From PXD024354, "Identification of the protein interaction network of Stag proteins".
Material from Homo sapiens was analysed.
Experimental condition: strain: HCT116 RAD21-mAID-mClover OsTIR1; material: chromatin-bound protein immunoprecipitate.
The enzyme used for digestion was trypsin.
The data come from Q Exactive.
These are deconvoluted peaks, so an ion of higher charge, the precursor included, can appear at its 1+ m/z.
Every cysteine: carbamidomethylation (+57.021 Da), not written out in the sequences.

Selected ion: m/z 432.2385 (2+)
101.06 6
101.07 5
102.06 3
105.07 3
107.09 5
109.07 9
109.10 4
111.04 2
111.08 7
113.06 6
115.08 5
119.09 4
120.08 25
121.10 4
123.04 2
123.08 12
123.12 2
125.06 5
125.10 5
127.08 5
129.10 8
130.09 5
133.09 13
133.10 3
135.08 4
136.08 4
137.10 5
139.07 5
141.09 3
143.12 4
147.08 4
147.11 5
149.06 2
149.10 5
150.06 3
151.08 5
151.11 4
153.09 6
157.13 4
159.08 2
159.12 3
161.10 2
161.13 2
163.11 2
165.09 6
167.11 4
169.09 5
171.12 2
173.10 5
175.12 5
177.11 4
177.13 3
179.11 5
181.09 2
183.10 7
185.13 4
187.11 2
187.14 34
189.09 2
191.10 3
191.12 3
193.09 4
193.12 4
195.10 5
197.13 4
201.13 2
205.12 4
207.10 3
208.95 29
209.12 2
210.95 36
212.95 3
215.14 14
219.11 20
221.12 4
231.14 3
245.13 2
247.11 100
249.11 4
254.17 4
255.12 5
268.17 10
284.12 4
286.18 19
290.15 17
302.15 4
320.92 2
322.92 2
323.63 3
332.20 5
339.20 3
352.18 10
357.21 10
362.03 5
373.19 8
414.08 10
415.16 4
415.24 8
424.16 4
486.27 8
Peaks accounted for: 150.06 y1 +M | 247.11 y2 +P | 215.14 b2 +TL | 286.18 b3 +A | 197.13 b2-H2O | 268.17 b3-H2O | 415.24 b4-H2O | 486.27 b5-H2O | 187.14 a2 | 290.15 int. AFA | 332.20 int. LAF | 120.08 imm. F
Likeliest peptide: TLAFAIPM
Estimated confidence: 0.80
Competing matches: n/a
Neutral mass: 862.462 Da